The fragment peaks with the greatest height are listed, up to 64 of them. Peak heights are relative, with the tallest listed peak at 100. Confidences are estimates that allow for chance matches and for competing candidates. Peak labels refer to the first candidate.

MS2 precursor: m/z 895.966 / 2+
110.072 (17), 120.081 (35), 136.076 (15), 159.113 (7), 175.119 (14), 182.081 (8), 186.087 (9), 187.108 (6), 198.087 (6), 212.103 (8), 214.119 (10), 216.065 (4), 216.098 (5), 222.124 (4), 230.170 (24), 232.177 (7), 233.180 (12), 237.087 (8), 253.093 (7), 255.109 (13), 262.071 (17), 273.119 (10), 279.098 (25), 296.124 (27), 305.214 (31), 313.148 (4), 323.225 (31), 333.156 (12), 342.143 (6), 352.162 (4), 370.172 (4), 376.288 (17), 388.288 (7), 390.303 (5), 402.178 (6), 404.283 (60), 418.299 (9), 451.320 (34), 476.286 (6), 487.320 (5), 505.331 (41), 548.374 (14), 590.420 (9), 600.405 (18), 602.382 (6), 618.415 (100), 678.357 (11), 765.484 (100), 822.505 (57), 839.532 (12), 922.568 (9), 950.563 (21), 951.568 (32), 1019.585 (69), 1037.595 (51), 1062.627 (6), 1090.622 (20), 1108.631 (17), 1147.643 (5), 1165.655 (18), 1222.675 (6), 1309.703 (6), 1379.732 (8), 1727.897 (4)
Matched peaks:
ion	m/z
b4	765.48
b3	618.42
b7-H2O	1019.59
b1	404.28
b5	822.51
b7	1037.60
b2	505.33
immonium F	120.08
intact tag	305.21
y2	296.12
y2-NH3	279.10
b6	950.56
b8-H2O	1090.62
b9	1165.66
b3-H2O	600.41
a1	376.29
b8	1108.63
immonium Y	136.08
GQS-H2O internal	255.11
FGQ internal	333.16
GQS internal	273.12
VN internal	214.12
a6	922.57
GQ internal	186.09
a3	590.42
y1	182.08
SV-CO internal	159.11
SV internal	187.11
b10	1222.68
b11	1309.70
QS-H2O internal	198.09
QS internal	216.10
b2-H2O	487.32
b9-H2O	1147.64
Interpretation: (tmtpro)-VTIFGQSAGGSSVNY
Conf.: 0.99
Close rivals: n/a
Modifications: a TMTpro tag on the N-terminus
Elemental formula: C73[13C]7H124N18[15N]2O26
Theoretical neutral mass: 1789.9171 Da
Matched intensity: 72%
Protein's organism: Python bivittatus
Specificity: one end was not made by the enzyme
Order not fixed by the main ion series: S12-V13

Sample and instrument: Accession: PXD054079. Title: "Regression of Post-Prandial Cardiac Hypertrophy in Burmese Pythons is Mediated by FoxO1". Material from Python bivittatus was analysed. Recorded for this sample: material: heart ventricle tissue; mixed: pooled feeding timepoints (TMT multiplex). Proteins were proteolysed with trypsin. Analysis was carried out on Q Exactive HF-X. Multiply charged fragments may be listed at their singly charged m/z, since the data were charge-deconvoluted.